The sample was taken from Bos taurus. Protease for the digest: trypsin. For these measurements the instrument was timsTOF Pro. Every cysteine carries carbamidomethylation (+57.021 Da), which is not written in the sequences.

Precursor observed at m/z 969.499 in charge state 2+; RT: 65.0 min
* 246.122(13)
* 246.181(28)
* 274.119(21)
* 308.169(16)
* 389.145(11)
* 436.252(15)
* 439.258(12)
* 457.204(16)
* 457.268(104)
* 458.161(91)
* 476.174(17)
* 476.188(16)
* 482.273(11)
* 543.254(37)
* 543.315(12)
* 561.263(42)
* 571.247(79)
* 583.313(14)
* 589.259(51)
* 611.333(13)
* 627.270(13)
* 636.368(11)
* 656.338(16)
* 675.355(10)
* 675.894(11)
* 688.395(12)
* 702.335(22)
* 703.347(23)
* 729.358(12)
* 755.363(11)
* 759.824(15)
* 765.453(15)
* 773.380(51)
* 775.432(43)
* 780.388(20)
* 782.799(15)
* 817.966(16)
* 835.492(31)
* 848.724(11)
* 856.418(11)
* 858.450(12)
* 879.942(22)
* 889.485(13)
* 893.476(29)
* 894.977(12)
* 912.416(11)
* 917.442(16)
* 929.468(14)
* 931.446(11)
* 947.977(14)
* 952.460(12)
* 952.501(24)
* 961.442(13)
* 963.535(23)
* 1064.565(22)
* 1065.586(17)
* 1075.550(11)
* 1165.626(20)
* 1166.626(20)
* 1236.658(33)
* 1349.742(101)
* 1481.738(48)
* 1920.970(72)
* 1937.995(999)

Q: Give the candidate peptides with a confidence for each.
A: CLDSILATTQAHGLPNVK (99%)

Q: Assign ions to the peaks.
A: {"246.122": "a2", "246.181": "y2", "274.119": "b2", "308.169": "int(HGL)", "389.145": "b3", "457.268": "y4", "458.161": "b4-H2O", "476.174": "b4", "482.273": "y9^2", "561.263": "a5", "571.247": "b5-H2O", "583.313": "y11^2", "589.259": "b5", "702.335": "b6", "755.363": "b7-H2O", "773.380": "b7", "775.432": "y15^2", "856.418": "b8-H2O", "889.485": "y17^2", "963.535": "y9", "1064.565": "y10", "1165.626": "y11", "1166.626": "y11 13C", "1236.658": "y12", "1349.742": "y13", "1481.738": "b14", "1937.995": "p"}

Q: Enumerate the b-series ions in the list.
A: b2, b3, b4, b5, b6, b7 and b14.